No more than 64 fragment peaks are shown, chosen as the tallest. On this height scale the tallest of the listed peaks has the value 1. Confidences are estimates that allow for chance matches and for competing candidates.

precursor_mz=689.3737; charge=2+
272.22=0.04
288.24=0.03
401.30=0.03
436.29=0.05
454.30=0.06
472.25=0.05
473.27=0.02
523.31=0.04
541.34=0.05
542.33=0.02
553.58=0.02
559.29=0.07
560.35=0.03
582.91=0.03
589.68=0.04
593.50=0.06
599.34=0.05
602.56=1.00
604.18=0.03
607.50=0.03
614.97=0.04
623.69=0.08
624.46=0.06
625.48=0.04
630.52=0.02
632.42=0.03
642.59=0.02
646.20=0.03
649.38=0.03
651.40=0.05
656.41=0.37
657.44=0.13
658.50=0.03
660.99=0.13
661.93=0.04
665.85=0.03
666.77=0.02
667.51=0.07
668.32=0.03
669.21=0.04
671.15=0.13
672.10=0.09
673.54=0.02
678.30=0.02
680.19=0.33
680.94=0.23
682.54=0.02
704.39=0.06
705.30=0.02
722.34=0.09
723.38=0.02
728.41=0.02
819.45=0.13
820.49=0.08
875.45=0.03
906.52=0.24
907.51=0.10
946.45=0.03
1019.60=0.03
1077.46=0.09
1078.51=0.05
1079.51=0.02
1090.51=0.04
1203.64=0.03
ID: SSPSLSYPSALRL
ID confidence: 99%
Precursor mass error: +2.1 ppm
Matched intensity: 57%
Measured neutral mass: 1376.733 Da
Specificity: one end was not made by the enzyme
Order taken from the database: P8-A10
Assigned peaks:
* 272.22 = b3
* 288.24 = y2
* 401.30 = y3
* 602.56 = y11^2
* 623.69 = b12^2
* 656.41 = y6
* 657.44 = y6 isotope
* 680.19 = parent-H2O^2
* 704.39 = b7-H2O
* 705.30 = b7-H2O isotope
* 722.34 = b7
* 723.38 = b7 isotope
* 819.45 = y7
* 820.49 = y7 isotope
* 906.52 = y8
* 907.51 = y8 isotope
* 1019.60 = y9
* 1090.51 = b11
* 1203.64 = y11

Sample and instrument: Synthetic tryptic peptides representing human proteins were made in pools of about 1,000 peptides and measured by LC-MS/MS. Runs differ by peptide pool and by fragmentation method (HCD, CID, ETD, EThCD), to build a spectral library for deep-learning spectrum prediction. Sample conditions: run type: standard; material: synthetic tryptic peptide pool. MS/MS on Orbitrap Fusion ETD, fragmentation by CID. The fragment scans are low resolution (about ±0.5 m/z). These are synthetic peptides, not a digest.